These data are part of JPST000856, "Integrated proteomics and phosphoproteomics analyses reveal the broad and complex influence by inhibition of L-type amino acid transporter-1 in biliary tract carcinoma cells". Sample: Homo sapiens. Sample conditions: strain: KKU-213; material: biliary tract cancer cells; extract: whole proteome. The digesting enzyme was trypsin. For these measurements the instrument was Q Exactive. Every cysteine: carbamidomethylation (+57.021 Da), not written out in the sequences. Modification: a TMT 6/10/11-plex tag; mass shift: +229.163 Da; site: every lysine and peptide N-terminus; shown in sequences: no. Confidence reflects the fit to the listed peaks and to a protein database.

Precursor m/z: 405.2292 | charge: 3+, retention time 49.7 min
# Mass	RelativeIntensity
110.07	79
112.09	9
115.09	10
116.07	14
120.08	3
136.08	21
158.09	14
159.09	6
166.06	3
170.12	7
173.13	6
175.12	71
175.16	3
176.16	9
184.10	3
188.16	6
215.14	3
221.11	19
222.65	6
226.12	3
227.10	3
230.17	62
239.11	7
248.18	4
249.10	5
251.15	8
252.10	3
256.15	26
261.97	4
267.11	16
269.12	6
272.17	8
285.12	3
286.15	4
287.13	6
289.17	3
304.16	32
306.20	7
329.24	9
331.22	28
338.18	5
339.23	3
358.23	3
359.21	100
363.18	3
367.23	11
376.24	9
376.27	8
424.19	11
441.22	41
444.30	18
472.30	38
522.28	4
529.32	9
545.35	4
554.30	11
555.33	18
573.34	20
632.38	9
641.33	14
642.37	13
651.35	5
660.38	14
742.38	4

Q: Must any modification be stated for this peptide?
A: None.

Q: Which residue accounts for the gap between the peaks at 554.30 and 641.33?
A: They sit 87.03 apart, and that matches serine (S) (residue mass 87.03).

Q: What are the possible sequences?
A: EITSLHER [0.99]

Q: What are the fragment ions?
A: 175.12 y1 | 304.16 y2 | 441.22 y3 | 221.11 y3(2+) | 554.30 y4 | 641.33 y5 | 742.38 y6 | 359.21 b1 | 472.30 b2 | 573.34 b3 | 660.38 b4 | 158.09 y1-NH3 | 286.15 y2-H2O | 287.13 y2-NH3 | 424.19 y3-NH3 | 555.33 b3-H2O | 642.37 b4-H2O | 331.22 a1 | 444.30 a2 | 545.35 a3 | 632.38 a4 | 215.14 int. IT | 239.11 int. HE-CO | 249.10 int. HE-H2O | 251.15 int. LH | 267.11 int. HE | 338.18 int. SLH | 110.07 H immonium | 112.09 R-NH3 immonium | 230.17 tag ion

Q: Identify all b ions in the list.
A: b1, b2, b3 and b4.